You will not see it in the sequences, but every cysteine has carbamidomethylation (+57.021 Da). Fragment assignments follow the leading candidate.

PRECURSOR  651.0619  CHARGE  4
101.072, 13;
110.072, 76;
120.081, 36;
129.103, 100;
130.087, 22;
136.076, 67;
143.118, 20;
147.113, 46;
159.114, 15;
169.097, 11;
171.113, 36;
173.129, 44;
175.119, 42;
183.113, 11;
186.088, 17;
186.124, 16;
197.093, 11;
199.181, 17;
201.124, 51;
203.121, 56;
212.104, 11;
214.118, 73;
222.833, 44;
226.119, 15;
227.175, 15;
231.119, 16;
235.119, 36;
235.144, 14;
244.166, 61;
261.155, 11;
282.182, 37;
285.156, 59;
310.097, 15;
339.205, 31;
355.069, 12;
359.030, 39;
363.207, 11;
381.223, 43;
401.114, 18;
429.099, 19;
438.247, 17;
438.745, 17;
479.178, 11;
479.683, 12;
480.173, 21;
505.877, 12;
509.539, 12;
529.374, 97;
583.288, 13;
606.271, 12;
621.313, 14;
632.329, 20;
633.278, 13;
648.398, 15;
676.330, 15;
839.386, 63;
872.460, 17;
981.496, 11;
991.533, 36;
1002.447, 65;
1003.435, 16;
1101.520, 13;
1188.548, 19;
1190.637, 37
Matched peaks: Imm-Q (101.072), Imm-H (110.072), y1-H2O (129.103), y1-NH3 (130.087), Imm-Y (136.076), y1 (147.113), y2-H2O (186.124), y3 (261.155), y7 (676.330), y8 (839.386), y9 (1002.447), y10 (1101.520), y11 (1188.548)
Plausible peptides:
1. YHGDSDLQLDRISVYYNEATGGK (90%)
PTMs: none
Mass error: +1.6 ppm
Bonds covered: 7 of 22
Protein match: Tubulin beta chain (TUBB, P07437)
Residues: 36-58

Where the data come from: Sample origin: Homo sapiens. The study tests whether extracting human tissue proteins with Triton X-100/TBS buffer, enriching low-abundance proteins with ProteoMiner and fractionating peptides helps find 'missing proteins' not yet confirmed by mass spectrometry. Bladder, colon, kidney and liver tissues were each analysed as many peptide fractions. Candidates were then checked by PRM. Sample conditions: material: liver tissue; method: LC-MS/MS, Q Exactive HF. The data were collected using HCD fragmentation.